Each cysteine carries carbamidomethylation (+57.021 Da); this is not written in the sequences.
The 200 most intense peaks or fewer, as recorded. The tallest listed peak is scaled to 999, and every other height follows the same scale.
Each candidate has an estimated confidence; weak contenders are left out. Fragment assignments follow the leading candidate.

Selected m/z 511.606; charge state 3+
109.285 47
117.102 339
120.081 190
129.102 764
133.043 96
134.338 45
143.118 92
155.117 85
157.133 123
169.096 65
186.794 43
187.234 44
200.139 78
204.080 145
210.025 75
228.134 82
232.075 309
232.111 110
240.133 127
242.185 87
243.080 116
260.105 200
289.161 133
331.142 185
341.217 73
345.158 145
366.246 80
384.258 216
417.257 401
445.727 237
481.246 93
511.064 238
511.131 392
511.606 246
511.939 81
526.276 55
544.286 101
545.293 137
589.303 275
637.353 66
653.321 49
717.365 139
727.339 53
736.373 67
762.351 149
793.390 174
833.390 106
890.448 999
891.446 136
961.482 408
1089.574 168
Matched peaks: imm F (120.081), y1-H2O (129.102), imm C(cam) (133.043), int(AP) (169.096), int(KA) (200.139), int(CA-CO) (204.080), int(CA) (232.075), a2 (232.111), int(IK) (242.185), b2 (260.105), b3 (331.142), int(CAI) (345.158), int(AIKA) (384.258), y3 (417.257), y8++ (445.727), y9++ (481.246), precursor+++ (511.606), precursor+++ M+1 (511.939), y10++ (545.293), y5 (589.303), y12++ (637.353), y13++ (717.365), y6 (736.373), y7 (793.390), y8 (890.448), y8 M+1 (891.446), y9 (961.482), y10 (1089.574)
Shortlist:
#1 VCAIKAPGFGDNRK (confidence 99%)
Calculated mass: 1531.7929 Da
Intensity explained: 70%
Bonds covered: 10 of 13
Measured neutral mass: 1531.796 Da
Order taken from the database: G10-D11, N12-K14

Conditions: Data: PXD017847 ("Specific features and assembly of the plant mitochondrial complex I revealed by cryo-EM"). The material is from Brassica oleracea var. botrytis. Spectra were acquired on Q Exactive.